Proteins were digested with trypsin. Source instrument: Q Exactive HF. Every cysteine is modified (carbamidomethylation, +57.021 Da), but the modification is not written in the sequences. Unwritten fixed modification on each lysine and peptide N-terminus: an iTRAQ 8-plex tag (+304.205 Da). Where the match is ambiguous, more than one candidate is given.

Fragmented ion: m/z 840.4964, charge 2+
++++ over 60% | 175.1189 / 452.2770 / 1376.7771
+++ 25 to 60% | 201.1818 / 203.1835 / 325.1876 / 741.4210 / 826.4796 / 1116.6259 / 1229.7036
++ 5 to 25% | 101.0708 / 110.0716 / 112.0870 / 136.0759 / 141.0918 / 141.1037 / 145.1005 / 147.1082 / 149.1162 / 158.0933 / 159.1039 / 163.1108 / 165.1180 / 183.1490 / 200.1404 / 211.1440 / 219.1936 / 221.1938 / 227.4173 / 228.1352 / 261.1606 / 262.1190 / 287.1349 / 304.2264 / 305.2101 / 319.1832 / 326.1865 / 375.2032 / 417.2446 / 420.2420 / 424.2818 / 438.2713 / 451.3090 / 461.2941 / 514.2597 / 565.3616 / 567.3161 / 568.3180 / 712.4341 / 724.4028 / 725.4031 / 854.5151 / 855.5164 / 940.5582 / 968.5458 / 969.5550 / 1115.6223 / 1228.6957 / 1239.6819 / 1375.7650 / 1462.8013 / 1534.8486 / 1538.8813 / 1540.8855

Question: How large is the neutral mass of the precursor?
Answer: A neutral mass of 1678.978 Da follows from (m/z − 1.00728) × 2.

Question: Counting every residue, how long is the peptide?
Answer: The peptide has 11 residues.

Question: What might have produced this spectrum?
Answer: FLFNLPLNIER [strong]

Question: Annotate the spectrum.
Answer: 175.1189 y1, 452.2770 b1, 325.1876 int(NLP), 741.4210 y6, 826.4796 b4, 424.2818 a1, 565.3616 b2, 1228.6957 y10, 305.2101 cleaved tag, 1115.6223 y9, 968.5458 y8, 438.2713 int(NLPL), 855.5164 y7 isotope, 854.5151 y7, 375.2032 int(LFN), 158.0933 y1-NH3, 724.4028 y6-NH3, 112.0870 imm R-NH3, 287.1349 y2-NH3, 712.4341 b3, 417.2446 y3, 514.2597 y4-NH3, 567.3161 int(PLNIE)